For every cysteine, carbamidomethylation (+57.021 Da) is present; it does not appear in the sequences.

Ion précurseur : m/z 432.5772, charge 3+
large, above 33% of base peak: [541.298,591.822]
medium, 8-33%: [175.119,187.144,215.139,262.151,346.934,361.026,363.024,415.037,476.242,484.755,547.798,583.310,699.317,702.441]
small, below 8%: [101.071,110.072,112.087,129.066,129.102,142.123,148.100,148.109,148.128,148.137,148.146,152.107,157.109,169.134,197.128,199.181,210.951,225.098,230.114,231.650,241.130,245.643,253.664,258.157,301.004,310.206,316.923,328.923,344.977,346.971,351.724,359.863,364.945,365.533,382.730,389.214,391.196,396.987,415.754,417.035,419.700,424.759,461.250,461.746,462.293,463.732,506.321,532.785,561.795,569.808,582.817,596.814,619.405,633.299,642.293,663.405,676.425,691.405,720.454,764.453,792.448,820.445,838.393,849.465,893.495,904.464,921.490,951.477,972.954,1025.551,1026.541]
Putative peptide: ITILRGNHESR - high
Modified residues: none
Formula: C54H94N20O17
Precursor mass error: -0.6 ppm
Explained intensity: 53%
Cleavages seen: 8 of 10
Precursor neutral mass: 1294.710 Da
Ion assignments:
m/z 591.822: y10++
m/z 541.298: y9++
m/z 187.144: a2
m/z 262.151: y2
m/z 484.755: y8++
m/z 583.310: y10-NH3++
m/z 175.119: y1
m/z 699.317: y6
m/z 215.139: b2
m/z 476.242: y8-NH3++
m/z 532.785: y9-NH3++
m/z 582.817: y10-H2O++
m/z 951.477: y8-NH3
m/z 110.072: H immonium
m/z 391.196: y3
m/z 838.393: y7-NH3
m/z 419.700: y7-NH3++
m/z 112.087: R-NH3 immonium
m/z 197.128: b2-H2O
m/z 157.109: y1-H2O
m/z 642.293: y5

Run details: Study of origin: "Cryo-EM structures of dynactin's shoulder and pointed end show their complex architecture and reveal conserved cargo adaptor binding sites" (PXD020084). Sample from Homo sapiens. Recorded for this sample: run type: fraction series; material: purified dynactin complex from brain; treatment: BS3 crosslinking; dose: 1.5 mM BS3; time: 2 hours crosslinking at 4 °C; extract: strong cation exchange crosslink enrichment; fraction: SCX fractions 22-23. Digestion enzyme: trypsin. Spectra were acquired on Orbitrap Fusion Lumos.